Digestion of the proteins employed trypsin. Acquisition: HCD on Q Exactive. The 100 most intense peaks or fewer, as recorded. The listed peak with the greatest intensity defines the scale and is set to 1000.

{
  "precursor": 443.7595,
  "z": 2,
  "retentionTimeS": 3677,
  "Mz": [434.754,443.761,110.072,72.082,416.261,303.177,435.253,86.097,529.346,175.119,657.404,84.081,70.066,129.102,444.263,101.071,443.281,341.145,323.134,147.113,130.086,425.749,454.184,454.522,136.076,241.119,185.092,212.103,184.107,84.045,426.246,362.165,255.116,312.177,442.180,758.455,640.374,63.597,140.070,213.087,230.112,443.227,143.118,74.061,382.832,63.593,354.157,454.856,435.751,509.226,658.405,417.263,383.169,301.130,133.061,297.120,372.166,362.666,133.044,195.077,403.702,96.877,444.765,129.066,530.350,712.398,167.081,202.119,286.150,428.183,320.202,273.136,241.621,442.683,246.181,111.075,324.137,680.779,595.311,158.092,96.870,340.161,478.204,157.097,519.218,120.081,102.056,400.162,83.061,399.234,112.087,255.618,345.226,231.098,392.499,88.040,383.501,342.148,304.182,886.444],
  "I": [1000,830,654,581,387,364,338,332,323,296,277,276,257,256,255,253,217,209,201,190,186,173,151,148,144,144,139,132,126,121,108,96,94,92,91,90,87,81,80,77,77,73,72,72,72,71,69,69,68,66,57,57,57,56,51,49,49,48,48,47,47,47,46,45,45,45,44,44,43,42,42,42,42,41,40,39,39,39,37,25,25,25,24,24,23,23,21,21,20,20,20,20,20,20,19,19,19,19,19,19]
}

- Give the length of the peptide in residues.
  The peptide has 7 residues.

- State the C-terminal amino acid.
  Arginine (R)

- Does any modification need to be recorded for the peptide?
  No reportable modification.

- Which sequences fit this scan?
  QTQLIQR (0.99)

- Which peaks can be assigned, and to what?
  immonium T: 74.06
immonium Q-NH3: 84.05
immonium L/I: 86.10
a1: 101.07
immonium R-NH3: 112.09
y1-NH3: 158.09
y1: 175.12
a2: 202.12
b2-H2O: 212.10
b2-NH3: 213.09
b2: 230.11
y2-NH3: 286.15
y2: 303.18
y2 13C: 304.18
b3-H2O: 340.16
b3-NH3: 341.15
b3-NH3 13C: 342.15
y3-NH3: 399.23
y3: 416.26
y3 13C: 417.26
prec-H2O^2+: 434.75
prec-H2O^2+ 13C: 435.25
prec-H2O^2+ 13C2: 435.75
prec^2+: 443.76
prec^2+ 13C: 444.26
prec^2+ 13C2: 444.77
y4: 529.35
y4 13C: 530.35
y5-NH3: 640.37
y5: 657.40
y5 13C: 658.41
b6: 712.40
y6: 758.46

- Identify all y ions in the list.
  y1, y2, y3, y4, y5 and y6.

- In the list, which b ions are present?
  b2 and b6.

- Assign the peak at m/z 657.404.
  The annotation at m/z 657.404 is y5, which stands for the last 5 residues (QLIQR), charge 1+.

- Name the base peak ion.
  It is prec-H2O^2+ at m/z 434.754: the whole peptide after loss of water.